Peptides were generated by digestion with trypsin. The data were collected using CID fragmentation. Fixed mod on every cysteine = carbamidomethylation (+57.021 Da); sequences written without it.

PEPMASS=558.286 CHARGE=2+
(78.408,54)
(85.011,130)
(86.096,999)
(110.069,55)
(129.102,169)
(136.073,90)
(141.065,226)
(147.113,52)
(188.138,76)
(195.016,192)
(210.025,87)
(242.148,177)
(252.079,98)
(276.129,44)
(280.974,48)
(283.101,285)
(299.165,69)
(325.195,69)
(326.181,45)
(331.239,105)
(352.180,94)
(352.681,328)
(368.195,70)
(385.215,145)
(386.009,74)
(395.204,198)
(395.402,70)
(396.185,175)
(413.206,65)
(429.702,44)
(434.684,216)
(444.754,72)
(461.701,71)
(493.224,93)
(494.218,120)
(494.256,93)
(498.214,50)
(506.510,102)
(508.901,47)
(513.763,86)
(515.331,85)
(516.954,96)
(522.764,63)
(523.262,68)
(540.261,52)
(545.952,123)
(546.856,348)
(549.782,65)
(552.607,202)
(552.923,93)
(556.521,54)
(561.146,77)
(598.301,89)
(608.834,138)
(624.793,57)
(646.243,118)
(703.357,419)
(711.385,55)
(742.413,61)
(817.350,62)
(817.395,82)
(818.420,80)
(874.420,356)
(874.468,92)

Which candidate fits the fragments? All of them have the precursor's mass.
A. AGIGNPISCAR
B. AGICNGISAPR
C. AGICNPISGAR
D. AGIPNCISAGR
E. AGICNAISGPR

Result: A, AGIGNPISCAR.

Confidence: firm
Ion assignments:
86.096: imm L/I
242.148: b3
352.180: y6^2
385.215: a5
395.204: b5-H2O
396.185: b5-NH3
413.206: b5
493.224: y4
494.256: y9^2
513.763: y10-H2O^2
522.764: y10^2
523.262: y10^2 13C
549.782: precursor-NH3^2
703.357: y6
817.395: y7
874.420: y8